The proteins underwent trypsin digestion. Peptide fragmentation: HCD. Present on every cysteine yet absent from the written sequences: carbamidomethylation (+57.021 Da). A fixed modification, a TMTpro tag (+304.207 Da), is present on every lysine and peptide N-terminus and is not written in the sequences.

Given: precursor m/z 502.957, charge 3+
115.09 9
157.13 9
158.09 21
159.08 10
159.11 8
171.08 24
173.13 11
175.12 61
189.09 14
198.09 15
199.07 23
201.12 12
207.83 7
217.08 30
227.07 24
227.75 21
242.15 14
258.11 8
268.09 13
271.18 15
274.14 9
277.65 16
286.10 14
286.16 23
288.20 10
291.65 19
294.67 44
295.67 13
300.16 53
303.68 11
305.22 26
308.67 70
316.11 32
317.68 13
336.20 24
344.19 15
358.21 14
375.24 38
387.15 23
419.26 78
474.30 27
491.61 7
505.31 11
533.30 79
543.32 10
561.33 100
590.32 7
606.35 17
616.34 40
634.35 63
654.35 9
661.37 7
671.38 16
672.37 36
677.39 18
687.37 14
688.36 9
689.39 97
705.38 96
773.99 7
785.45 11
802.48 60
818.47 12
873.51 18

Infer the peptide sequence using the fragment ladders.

At charge 3+, a precursor m/z of 502.957 gives a neutral mass of 1505.849 Da.

y series, read from the C-terminus, starting from water plus a proton (19.018):
y1 175.12: +156.10 = R
y2 288.20: +113.08 = L/I
y3 375.24: +87.04 = S
y4 474.30: +99.06 = V
y5 561.33: +87.03 = S
y6 689.39: +128.06 = Q
y7 802.48: +113.09 = L/I
y8 873.51: +71.03 = A
From the end of the y ladder to the whole peptide (MH+): 633.35 = a gap, not read here

b series read N-terminus first; origin at a proton (1.007):
b1 419.26: +418.25 = N with the terminal +304.21
b2 533.30: +114.04 = N
b3 634.35: +101.05 = T
b4 705.38: +71.03 = A
b5 818.47: +113.09 = L/I

The matching peptide is NNTALQSVSLR; 1505.849 Da is its calculated mass. Caveat: nothing in these steps tells L from I.

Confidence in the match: 0.99
Matched peaks: 175.12 is y1 | 288.20 is y2 | 375.24 is y3 | 474.30 is y4 | 561.33 is y5 | 689.39 is y6 | 802.48 is y7 | 873.51 is y8 | 419.26 is b1 | 533.30 is b2 | 634.35 is b3 | 705.38 is b4 | 818.47 is b5 | 158.09 is y1-NH3 | 271.18 is y2-NH3 | 358.21 is y3-NH3 | 543.32 is y5-H2O | 671.38 is y6-H2O | 672.37 is y6-NH3 | 336.20 is y6-H2O^2+ | 785.45 is y7-NH3 | 616.34 is b3-H2O | 687.37 is b4-H2O | 688.36 is b4-NH3 | 505.31 is a2 | 606.35 is a3 | 677.39 is a4 | 173.13 is int(SL-CO) | 201.12 is int(SL) | 242.15 is int(LQ) | 274.14 is int(SVS) | 305.22 is whole tag